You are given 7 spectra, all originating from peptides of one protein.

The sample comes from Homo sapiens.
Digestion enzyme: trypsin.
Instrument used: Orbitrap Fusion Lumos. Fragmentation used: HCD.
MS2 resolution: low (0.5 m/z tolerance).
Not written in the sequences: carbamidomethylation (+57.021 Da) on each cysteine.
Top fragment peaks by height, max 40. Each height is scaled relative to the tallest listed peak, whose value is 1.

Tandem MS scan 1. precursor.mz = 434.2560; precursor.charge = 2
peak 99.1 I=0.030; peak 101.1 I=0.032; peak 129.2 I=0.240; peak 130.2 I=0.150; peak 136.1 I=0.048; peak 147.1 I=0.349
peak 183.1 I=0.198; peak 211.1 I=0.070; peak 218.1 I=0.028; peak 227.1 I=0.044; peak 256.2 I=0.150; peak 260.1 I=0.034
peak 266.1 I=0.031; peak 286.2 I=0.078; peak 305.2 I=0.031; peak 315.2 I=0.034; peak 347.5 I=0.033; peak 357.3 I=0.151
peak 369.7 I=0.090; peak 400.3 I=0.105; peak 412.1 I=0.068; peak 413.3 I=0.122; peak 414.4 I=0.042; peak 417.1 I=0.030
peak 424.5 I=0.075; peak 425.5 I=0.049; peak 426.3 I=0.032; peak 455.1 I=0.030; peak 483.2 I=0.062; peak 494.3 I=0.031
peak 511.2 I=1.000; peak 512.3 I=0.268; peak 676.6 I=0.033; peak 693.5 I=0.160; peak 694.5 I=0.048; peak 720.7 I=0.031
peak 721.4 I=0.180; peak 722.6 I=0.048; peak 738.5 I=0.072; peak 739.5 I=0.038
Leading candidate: REPQPIK (prob. 95%)
Peaks accounted for: 147.1: y1, 260.1: y2, 357.3: y3, 286.2: b2, 511.2: b4, 256.2: b4++, 721.4: b6, 494.3: b4-NH3, 129.2: a1 or y1-H2O, 693.5: y6-H2O or a6, 512.3: b4 isotope, 722.6: b6 isotope

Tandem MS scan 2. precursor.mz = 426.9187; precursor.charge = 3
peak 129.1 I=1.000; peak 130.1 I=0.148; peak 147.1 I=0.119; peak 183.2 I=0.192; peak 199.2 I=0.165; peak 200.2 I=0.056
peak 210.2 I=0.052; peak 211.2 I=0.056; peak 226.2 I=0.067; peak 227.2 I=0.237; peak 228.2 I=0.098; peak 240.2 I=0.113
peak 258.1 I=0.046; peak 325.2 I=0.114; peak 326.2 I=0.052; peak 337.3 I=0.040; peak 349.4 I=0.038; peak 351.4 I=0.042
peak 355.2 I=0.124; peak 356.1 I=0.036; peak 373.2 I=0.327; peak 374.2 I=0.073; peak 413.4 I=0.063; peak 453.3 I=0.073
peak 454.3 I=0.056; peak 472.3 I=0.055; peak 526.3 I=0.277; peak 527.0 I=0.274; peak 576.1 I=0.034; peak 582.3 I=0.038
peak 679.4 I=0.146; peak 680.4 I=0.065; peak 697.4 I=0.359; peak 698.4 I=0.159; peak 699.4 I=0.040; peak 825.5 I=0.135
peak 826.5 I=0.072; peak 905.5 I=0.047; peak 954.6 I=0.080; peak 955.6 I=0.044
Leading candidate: KVPEKPQVPEK (prob. 99%)
Peaks accounted for: 147.1: y1, 373.2: y3, 472.3: y4, 697.4: y6, 349.4: y6++, 825.5: y7, 413.4: y7++, 954.6: y8, 526.3: y9++, 576.1: y10++, 325.2: b3, 582.3: b5, 679.4: b6, 227.2: b6+++, 129.1: y1-H2O, 258.1: y2-H2O, 355.2: y3-H2O, 210.2: b2-H2O, 211.2: b2-NH3, 356.1: y3-H2O isotope, 374.2: y3 isotope, 698.4: y6 isotope, 826.5: y7 isotope, 955.6: y8 isotope

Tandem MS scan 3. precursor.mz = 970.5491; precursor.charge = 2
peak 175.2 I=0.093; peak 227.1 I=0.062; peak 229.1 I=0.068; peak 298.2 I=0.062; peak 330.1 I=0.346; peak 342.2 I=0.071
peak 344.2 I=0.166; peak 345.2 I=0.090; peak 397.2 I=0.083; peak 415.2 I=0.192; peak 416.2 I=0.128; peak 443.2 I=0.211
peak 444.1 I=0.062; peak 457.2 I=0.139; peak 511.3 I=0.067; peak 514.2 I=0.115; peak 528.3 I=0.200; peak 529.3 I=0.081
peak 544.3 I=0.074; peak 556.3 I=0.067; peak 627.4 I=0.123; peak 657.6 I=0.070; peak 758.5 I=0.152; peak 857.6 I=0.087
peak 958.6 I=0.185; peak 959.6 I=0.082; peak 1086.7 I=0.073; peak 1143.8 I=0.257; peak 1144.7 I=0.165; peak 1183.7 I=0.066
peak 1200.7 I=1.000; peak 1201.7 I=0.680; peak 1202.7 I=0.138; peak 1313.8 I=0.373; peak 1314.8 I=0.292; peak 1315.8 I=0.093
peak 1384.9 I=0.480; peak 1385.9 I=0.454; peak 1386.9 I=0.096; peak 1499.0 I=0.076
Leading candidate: VDDLIALGGQTVTLQAAVR (prob. 99%)
Peaks accounted for: 175.2: y1, 544.3: y5, 758.5: y7, 857.6: y8, 958.6: y9, 1086.7: y10, 1143.8: y11, 1200.7: y12, 1313.8: y13, 1384.9: y14, 330.1: b3, 443.2: b4, 556.3: b5, 627.4: b6, 1183.7: y12-NH3, 415.2: a4, 528.3: a5, 444.1: b4 isotope, 959.6: y9 isotope, 1144.7: y11 isotope, 1201.7: y12 isotope, 1314.8: y13 isotope, 1385.9: y14 isotope

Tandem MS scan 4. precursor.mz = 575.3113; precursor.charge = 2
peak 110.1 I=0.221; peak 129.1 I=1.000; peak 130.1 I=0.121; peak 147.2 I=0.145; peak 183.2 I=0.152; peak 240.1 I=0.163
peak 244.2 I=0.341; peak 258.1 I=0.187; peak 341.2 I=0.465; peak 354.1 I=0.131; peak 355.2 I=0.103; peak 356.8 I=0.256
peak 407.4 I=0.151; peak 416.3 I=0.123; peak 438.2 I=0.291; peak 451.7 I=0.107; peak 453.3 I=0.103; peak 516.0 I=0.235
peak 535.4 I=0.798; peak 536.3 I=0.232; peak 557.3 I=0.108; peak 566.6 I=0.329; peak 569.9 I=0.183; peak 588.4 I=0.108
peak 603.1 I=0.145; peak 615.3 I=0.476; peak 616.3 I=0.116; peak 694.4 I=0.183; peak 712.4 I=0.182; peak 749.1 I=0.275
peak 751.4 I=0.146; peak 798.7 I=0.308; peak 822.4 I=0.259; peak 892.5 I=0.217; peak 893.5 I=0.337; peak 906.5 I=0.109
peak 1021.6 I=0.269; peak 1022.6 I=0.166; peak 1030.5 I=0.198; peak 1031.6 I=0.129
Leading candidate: KEEEVPPPPK (prob. 99%)
Peaks accounted for: 147.2: y1, 244.2: y2, 341.2: y3, 438.2: y4, 535.4: y5, 892.5: y8, 1021.6: y9, 258.1: b2, 615.3: b5, 712.4: b6, 356.8: b6++, 906.5: b8, 129.1: y1-H2O, 240.1: b2-H2O, 694.4: b6-H2O, 566.6: p-H2O++, 536.3: y5 isotope, 616.3: b5 isotope, 1022.6: y9 isotope

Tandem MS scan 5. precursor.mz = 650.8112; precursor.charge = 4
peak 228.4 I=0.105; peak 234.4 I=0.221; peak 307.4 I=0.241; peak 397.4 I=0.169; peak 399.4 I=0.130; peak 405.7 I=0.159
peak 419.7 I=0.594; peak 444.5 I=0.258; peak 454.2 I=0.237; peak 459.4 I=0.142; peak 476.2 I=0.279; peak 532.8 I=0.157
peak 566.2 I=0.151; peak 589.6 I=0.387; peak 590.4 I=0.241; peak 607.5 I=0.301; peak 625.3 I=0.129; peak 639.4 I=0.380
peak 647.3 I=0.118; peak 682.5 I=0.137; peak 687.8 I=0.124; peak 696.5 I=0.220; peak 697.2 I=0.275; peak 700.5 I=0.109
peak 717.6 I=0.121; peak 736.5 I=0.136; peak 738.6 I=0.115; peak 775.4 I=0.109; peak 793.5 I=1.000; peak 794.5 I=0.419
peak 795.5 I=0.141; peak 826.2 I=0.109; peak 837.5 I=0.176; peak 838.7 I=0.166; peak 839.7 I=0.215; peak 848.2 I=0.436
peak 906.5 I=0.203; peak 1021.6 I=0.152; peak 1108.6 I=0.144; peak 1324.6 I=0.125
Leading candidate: NFHTSIHILNVDTSDIGEYHCK (prob. 99%)
Peaks accounted for: 444.5: y3, 607.5: y4, 736.5: y5, 793.5: y6, 397.4: y6++, 906.5: y7, 1021.6: y8, 1108.6: y9, 1324.6: y11, 826.2: y14++, 399.4: b3, 700.5: b6, 837.5: b7, 419.7: b7++, 476.2: b8++, 589.6: b10++, 696.5: b12++, 848.2: b15++, 775.4: y6-H2O, 682.5: b6-H2O, 794.5: y6 isotope

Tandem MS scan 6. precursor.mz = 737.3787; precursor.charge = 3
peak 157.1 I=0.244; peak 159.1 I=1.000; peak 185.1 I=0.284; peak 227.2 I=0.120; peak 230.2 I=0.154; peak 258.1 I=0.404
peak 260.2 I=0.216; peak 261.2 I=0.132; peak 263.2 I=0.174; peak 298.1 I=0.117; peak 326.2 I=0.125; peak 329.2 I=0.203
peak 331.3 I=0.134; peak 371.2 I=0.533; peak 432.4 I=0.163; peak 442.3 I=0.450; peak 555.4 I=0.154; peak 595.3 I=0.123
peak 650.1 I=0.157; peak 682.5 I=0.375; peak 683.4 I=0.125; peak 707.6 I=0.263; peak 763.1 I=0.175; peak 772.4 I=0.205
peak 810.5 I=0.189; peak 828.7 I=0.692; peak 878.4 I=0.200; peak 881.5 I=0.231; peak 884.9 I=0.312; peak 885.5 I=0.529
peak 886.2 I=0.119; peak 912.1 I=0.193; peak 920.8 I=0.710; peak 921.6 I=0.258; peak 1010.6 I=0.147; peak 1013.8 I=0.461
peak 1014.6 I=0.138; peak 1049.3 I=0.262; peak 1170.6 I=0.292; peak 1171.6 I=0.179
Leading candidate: LAWALIEDKCEAQSYTAIK (prob. 99%)
Peaks accounted for: 260.2: y2, 331.3: y3, 432.4: y4, 595.3: y5, 682.5: y6, 810.5: y7, 881.5: y8, 1010.6: y9, 1170.6: y10, 650.1: y11++, 707.6: y12++, 772.4: y13++, 828.7: y14++, 884.9: y15++, 920.8: y16++, 1013.8: y17++, 1049.3: y18++, 185.1: b2, 371.2: b3, 442.3: b4, 555.4: b5, 763.1: y13-H2O++, 159.1: imm W, 683.4: y6 isotope, 1171.6: y10 isotope

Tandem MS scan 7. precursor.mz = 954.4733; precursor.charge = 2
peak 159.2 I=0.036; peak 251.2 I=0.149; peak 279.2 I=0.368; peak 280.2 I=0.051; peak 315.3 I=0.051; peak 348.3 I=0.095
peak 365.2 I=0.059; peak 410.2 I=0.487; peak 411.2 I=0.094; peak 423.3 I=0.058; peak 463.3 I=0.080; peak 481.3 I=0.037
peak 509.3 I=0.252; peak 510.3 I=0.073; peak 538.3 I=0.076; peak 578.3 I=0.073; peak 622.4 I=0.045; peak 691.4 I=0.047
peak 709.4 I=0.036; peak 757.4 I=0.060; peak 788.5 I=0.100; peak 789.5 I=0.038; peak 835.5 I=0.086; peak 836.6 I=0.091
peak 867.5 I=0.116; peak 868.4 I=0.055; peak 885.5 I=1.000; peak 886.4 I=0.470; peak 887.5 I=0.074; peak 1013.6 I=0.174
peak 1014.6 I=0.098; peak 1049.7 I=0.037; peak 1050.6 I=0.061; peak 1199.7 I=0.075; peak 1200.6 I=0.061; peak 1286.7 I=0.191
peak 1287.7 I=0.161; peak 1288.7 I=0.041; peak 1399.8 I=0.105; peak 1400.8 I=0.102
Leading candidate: DYMVISWKPPLDDGGSK (prob. 90%)
Peaks accounted for: 348.3: y4, 463.3: y5, 578.3: y6, 788.5: y8, 885.5: y9, 1013.6: y10, 1286.7: y12, 1399.8: y13, 279.2: b2, 410.2: b3, 509.3: b4, 622.4: b5, 709.4: b6, 251.2: a2, 481.3: a4, 867.5: a7 or y9-H2O, 159.2: imm W, 411.2: b3 isotope, 510.3: b4 isotope, 789.5: y8 isotope, 886.4: y9 isotope, 1014.6: y10 isotope, 1287.7: y12 isotope, 1400.8: y13 isotope

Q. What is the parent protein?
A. Titin (TTN, Q8WZ42).